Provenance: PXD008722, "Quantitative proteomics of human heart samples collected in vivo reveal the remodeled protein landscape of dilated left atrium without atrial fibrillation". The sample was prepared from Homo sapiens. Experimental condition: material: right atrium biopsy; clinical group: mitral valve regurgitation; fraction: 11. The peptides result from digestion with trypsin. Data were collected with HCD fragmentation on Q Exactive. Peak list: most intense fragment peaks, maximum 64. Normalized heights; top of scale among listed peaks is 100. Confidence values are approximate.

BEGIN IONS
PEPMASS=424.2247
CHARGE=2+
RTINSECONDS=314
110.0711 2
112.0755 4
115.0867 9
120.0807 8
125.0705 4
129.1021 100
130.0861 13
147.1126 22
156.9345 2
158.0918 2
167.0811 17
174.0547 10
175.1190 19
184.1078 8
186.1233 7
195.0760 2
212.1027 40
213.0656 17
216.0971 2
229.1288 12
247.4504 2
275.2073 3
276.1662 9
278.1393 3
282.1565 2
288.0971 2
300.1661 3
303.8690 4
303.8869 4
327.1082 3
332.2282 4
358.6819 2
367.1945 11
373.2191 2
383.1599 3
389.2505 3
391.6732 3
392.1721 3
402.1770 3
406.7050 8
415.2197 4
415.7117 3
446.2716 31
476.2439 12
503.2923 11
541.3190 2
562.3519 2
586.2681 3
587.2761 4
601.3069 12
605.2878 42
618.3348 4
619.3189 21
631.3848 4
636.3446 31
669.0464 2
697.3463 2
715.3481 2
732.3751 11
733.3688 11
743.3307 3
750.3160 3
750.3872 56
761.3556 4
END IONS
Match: PNW(kyn)GGGKK [0.90]
PTMs: oxidation to kynurenine on W3
Elemental formula: C37H58N12O11
Monoisotopic mass: 846.4348 Da
Cleavages seen: 7 of 7
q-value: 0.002
Protein: Cysteine and glycine-rich protein 1 (CSRP1, P21291)
Measured neutral mass: 846.435 Da
Stretches of unproven order: none
Peak annotations: y1-18 at 129.1021, y1-17 at 130.0861, y1 at 147.1126, a2 at 184.1078, b2-17 at 195.0760, b2 at 212.1027, y2 at 275.2073, GGGK internal at 300.1661, y3 at 332.2282, y4 at 389.2505, b3 at 402.1770, parent-18^2 at 415.2197, parent-17^2 at 415.7117, y5 at 446.2716, y6-17 at 619.3189, y6 at 636.3446, y7-17 at 733.3688, y7 at 750.3872